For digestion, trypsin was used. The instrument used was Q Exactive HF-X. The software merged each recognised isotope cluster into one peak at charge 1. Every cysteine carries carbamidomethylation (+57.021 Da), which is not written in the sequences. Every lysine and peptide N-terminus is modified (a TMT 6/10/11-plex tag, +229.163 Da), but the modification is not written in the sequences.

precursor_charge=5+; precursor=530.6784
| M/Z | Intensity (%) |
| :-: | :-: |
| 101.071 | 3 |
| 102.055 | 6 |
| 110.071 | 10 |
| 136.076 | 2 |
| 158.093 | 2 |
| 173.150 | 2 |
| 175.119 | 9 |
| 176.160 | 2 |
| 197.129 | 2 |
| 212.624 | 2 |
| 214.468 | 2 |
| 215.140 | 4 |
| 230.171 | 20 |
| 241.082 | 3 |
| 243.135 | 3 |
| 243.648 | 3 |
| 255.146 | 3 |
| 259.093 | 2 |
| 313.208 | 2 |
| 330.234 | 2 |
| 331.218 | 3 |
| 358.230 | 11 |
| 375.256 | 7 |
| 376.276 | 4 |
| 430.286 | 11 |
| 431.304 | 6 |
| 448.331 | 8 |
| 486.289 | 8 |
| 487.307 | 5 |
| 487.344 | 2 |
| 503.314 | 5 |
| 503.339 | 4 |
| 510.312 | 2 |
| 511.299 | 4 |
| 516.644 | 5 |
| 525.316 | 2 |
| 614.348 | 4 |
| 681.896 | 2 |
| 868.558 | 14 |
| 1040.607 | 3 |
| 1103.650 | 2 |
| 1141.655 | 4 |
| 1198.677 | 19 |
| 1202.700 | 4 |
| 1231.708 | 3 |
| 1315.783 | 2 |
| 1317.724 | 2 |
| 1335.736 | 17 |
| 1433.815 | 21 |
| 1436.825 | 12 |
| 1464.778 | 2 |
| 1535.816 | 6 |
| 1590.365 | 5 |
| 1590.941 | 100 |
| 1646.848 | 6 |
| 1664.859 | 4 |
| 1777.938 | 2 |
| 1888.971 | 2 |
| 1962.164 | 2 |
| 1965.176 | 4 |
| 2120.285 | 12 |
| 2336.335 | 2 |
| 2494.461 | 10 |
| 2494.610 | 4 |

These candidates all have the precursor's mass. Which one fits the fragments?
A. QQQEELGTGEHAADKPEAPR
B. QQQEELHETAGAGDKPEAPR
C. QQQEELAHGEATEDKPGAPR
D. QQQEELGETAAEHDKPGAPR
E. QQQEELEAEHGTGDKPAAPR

Pick E, QQQEELEAEHGTGDKPAAPR. A count of matched b and y ions gives 6 for A, 6 for B, 6 for C, 6 for D and 14 for E.

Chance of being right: 99%
Explained peaks: 175.119 (y1+), 511.299 (y5+), 868.558 (y6+), 1040.607 (y8+), 1141.655 (y9+), 1198.677 (y10+), 1335.736 (y11+), 1464.778 (y12+), 1535.816 (y13+), 1664.859 (y14+), 1777.938 (y15+), 358.230 (b1+), 486.289 (b2+), 614.348 (b3+), 158.093 (y1-NH3+), 255.146 (y2-NH3+), 1317.724 (y11-H2O+), 1646.848 (y14-H2O+), 1888.971 (y16-H2O+), 330.234 (a1+), 101.071 (immonium Q), 102.055 (immonium E), 110.071 (immonium H), 230.171 (tag ion)